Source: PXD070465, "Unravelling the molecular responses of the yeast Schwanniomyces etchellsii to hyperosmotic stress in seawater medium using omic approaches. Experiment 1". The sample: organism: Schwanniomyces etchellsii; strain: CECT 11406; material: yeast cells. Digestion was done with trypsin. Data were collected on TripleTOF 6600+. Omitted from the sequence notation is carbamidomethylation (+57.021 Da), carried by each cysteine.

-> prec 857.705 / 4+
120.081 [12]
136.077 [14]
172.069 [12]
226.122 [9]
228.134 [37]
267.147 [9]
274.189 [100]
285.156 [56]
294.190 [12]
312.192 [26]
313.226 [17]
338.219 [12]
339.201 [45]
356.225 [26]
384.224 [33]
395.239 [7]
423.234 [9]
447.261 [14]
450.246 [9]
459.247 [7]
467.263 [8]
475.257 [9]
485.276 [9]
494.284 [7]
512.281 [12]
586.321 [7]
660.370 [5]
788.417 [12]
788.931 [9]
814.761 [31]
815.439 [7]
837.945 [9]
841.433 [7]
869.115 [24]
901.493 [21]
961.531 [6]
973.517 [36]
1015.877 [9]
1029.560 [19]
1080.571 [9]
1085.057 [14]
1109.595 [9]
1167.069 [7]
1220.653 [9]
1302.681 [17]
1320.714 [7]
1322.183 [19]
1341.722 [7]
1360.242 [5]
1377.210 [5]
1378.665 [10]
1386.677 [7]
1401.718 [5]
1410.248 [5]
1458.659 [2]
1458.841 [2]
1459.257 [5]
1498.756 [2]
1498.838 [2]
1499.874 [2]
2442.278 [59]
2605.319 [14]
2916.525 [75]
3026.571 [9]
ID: LNGVQPTIYPEGTHFVVPWFQRPIVYDVR
ID confidence: 90%
Modifications: none
Molecular formula: C163H239N41O41
Explained intensity: 56%
Precursor neutral mass: 3426.791 Da
Order not shown by the fragments: L1-N2, T7-I8, P10-T13, H14-V16, P18-D27, V28-R29
Annotation:
120.081 [12] immonium F
136.077 [14] immonium Y
172.069 [12] ?
226.122 [9] ?
228.134 [37] b2
267.147 [9] b3-18
274.189 [100] y2
285.156 [56] b3
294.190 [12] ?
312.192 [26] int PTI
313.226 [17] ?
338.219 [12] ?
339.201 [45] ?
356.225 [26] ?
384.224 [33] b4
395.239 [7] ?
423.234 [9] ?
447.261 [14] ?
450.246 [9] ?
459.247 [7] ?
467.263 [8] ?
475.257 [9] int PTIY
485.276 [9] ?
494.284 [7] ?
512.281 [12] b5
586.321 [7] ?
660.370 [5] ?
788.417 [12] y12^2
788.931 [9] ?
814.761 [31] y20^3
815.439 [7] ?
837.945 [9] y13^2
841.433 [7] ?
869.115 [24] y21^3
901.493 [21] ?
961.531 [6] ?
973.517 [36] ?
1015.877 [9] ?
1029.560 [19] y16^2
1080.571 [9] ?
1085.057 [14] ?
1109.595 [9] ?
1167.069 [7] ?
1220.653 [9] ?
1302.681 [17] ?
1320.714 [7] ?
1322.183 [19] ?
1341.722 [7] ?
1360.242 [5] ?
1377.210 [5] ?
1378.665 [10] ?
1386.677 [7] ?
1401.718 [5] y23-17^2
1410.248 [5] y23^2
1458.659 [2] ?
1458.841 [2] ?
1459.257 [5] ?
1498.756 [2] ?
1498.838 [2] ?
1499.874 [2] ?
2442.278 [59] y20
2605.319 [14] y21
2916.525 [75] y24
3026.571 [9] y25-18